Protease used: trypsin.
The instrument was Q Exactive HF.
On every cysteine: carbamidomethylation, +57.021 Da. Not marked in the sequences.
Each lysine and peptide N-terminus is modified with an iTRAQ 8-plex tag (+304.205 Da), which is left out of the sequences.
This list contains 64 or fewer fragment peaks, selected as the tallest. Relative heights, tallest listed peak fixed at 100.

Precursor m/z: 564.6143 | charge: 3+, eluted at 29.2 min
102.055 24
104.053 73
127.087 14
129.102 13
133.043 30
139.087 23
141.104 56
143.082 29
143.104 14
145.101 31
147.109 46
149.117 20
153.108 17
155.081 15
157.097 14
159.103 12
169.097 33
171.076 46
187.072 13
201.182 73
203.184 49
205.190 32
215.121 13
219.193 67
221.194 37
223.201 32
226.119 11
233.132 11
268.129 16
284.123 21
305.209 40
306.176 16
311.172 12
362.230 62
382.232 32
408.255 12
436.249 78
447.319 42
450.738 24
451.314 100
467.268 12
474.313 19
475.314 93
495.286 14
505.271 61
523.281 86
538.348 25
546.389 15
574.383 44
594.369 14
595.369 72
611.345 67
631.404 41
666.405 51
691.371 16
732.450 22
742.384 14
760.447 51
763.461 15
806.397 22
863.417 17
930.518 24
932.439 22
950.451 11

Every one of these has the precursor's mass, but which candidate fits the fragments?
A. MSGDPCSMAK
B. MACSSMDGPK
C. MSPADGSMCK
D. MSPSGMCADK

(C)
Matched ions (b and y): 4 for A, 2 for B, 10 for C and 3 for D.

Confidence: confident
Assigned peaks: immonium M (104.05), immonium C(cam) (133.04), int. PAD (284.12), whole tag (305.21), y(2)²⁺ (306.18), a(1) (408.26), b(1) (436.25), y(1) (451.31), a(2) (495.29), b(2)-H2O (505.27), b(2) (523.28), y(2) (611.35), b(4) (691.37), y(3) (742.38), b(5) (806.40), b(6) (863.42), b(7)-H2O (932.44), b(7) (950.45)